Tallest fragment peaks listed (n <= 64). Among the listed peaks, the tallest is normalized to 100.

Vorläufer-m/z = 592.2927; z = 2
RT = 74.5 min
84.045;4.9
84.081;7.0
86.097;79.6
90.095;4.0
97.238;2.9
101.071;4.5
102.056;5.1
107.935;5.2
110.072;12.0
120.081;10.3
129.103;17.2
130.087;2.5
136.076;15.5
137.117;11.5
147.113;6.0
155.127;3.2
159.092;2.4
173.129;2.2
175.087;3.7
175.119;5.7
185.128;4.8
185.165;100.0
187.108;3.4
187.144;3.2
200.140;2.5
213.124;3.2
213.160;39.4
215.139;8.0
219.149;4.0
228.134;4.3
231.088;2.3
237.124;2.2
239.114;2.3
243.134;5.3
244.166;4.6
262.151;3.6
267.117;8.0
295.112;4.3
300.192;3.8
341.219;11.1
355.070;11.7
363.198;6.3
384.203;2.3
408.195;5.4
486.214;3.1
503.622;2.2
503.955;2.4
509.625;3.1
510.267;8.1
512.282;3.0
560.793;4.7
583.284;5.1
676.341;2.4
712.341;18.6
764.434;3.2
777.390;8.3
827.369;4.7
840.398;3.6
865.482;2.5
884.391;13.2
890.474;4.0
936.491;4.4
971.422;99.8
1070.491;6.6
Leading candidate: LVSGDW[Oxidation]FTSR (0.90)
Modified residues: oxidation on W6
Formula: C53H78N14O17
Monoisotopic mass: 1182.5669 Da
Intensity explained: 63%
Cleavages seen: 9 of 9
Protein: Serine/threonine-protein phosphatase PP2A 65 kDa regulatory subunit (Pp2A-29B, P36179)
Location: 137-146
Peak assignments:
- 185.165: a(2)
- 971.422: y(8)
- 86.097: immonium L/I
- 213.160: b(2)
- 712.341: y(5)
- 884.391: y(7)
- 120.081: immonium F
- 510.267: y(4)
- 1070.491: y(9)
- 363.198: y(3)
- 175.119: y(1)
- 583.284: precursor-H2O 2+
- 827.369: y(6)
- 300.192: b(3)
- 262.151: y(2)
- 187.108: internal VS
- 486.214: y(8) 2+
- 159.092: immonium W

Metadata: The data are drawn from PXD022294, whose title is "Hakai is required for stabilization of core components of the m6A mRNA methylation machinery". Species of origin: Drosophila melanogaster. Recorded for this sample: strain: S2R+; material: cells; silac mix: Hakai knockdown (heavy) vs lacZ control knockdown (light), forward. Proteins were subjected to digestion with trypsin. Measured on Q Exactive Plus (HCD).